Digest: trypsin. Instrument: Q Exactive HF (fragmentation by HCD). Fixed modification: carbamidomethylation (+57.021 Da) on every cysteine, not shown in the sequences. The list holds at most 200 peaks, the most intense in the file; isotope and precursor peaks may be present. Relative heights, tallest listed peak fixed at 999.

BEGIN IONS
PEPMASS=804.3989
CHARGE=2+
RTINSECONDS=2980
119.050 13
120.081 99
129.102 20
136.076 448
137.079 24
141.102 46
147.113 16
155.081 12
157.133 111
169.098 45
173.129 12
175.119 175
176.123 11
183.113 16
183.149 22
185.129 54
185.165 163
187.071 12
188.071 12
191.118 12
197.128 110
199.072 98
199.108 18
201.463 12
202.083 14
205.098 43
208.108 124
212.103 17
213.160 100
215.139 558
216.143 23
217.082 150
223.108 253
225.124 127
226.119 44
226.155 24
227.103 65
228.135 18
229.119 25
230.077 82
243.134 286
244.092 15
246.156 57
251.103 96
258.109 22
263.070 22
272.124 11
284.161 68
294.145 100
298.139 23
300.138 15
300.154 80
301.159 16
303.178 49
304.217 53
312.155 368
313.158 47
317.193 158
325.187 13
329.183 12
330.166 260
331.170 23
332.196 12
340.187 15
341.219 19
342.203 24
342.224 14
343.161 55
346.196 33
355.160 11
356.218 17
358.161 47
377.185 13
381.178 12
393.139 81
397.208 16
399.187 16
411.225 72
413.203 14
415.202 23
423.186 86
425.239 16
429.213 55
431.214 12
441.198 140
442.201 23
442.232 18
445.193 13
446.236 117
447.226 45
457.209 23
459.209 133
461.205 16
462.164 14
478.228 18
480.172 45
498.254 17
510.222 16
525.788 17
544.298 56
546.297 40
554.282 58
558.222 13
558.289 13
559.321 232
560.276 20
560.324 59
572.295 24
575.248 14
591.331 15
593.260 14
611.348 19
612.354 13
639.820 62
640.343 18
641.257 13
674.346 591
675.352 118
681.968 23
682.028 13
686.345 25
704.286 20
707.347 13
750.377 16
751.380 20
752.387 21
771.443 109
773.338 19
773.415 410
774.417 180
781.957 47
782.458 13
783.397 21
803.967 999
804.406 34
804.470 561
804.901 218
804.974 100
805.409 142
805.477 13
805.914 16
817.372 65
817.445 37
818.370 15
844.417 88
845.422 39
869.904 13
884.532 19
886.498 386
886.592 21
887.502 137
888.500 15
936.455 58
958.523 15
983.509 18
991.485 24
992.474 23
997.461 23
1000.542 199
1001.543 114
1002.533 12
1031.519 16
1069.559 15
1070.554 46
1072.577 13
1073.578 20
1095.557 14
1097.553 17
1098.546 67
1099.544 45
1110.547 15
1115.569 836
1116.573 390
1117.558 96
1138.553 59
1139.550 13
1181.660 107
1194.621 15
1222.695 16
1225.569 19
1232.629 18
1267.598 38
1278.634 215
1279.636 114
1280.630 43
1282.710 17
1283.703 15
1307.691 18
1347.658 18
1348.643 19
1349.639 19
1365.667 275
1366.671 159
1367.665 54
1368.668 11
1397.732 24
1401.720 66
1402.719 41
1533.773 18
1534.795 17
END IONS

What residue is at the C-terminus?
Arginine (R)

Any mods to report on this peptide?
Yes, it carries deamidation on N5.

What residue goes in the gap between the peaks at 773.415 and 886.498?
The difference is 113.083, which corresponds to leucine or isoleucine (L/I), residue mass 113.084.

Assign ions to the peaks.
175.119 is y1, 246.156 is y2, 317.193 is y3, 446.236 is y4, 559.321 is y5, 674.346 is y6, 773.415 is y7, 886.498 is y8, 1000.542 is y9, 1115.569 is y10, 558.289 is y10^2+, 1278.634 is y11, 639.820 is y11^2+, 1365.667 is y12, 243.134 is b2, 330.166 is b3, 429.213 is y4-NH3, 983.509 is y9-NH3, 1097.553 is y10-H2O, 1098.546 is y10-NH3, 1347.658 is y12-H2O, 1348.643 is y12-NH3, 225.124 is b2-H2O, 312.155 is b3-H2O, 704.286 is b6-H2O, 817.372 is b7-H2O, 215.139 is a2, 185.165 is internal LV-CO, 202.083 is internal N(deam)N-CO, 213.160 is internal LV, 223.108 is internal SY-CO, 228.135 is internal NL, 229.119 is internal DL, 230.077 is internal N(deam)N, 251.103 is internal SY, 272.124 is internal EAA, 343.161 is internal N(deam)NL, 358.161 is internal DLE, 393.139 is internal YN(deam)N, 442.232 is internal N(deam)NLV, 480.172 is internal SYN(deam)N, 136.076 is Imm-Y, 137.079 is Imm-Y isotope, 176.123 is y1 isotope, 216.143 is a2 isotope, 313.158 is b3-H2O isotope, 331.170 is b3 isotope, 560.324 is y5 isotope, 675.352 is y6 isotope, 774.417 is y7 isotope, 818.370 is b7-H2O isotope, 887.502 is y8 isotope, 888.500 is y8 2nd isotope, 1001.543 is y9 isotope, 1099.544 is y10-NH3 isotope, 1116.573 is y10 isotope, 1279.636 is y11 isotope, 1280.630 is y11 2nd isotope, 1349.639 is y12-NH3 isotope, 1366.671 is y12 isotope, 1367.665 is y12 2nd isotope, 1368.668 is y12 3rd isotope

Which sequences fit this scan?
ELSYN(deam)NLVDLEAAR
Est. probability: 98%
Lower-ranked matches: -

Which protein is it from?
Bifunctional purine biosynthesis protein PurH (purH, P74741), residues 244 to 257.

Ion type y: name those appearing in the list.
y1, y2, y3, y4, y5, y6, y7, y8, y9, y10, y11 and y12.

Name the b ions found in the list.
b2 and b3.

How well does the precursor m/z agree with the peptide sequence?
The mass error is -0.4 ppm, as the calculated m/z is 804.3992.